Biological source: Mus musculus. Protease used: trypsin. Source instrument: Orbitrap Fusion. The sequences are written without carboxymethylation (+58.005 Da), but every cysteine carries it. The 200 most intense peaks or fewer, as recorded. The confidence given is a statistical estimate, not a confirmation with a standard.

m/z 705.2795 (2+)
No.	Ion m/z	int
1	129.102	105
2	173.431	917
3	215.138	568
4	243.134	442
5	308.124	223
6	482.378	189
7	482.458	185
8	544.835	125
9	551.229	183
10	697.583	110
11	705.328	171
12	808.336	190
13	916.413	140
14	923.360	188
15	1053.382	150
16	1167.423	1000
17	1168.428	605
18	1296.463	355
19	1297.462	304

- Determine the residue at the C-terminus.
  Lysine (K).

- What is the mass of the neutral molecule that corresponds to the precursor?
  Result 1408.544 Da; calc: (m/z − 1.00728) × 2.

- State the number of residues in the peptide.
  Length: 11 residues.

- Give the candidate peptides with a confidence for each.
  IEDEDEQGWCK
Match probability: 99%

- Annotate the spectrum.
  1167.423: y9, 1168.428: y9 isotope, 215.138: a2, 243.134: b2, 1296.463: y10, 1297.462: y10 isotope, 308.124: y2, 808.336: y6, 923.360: y7, 551.229: y4, 129.102: y1-H2O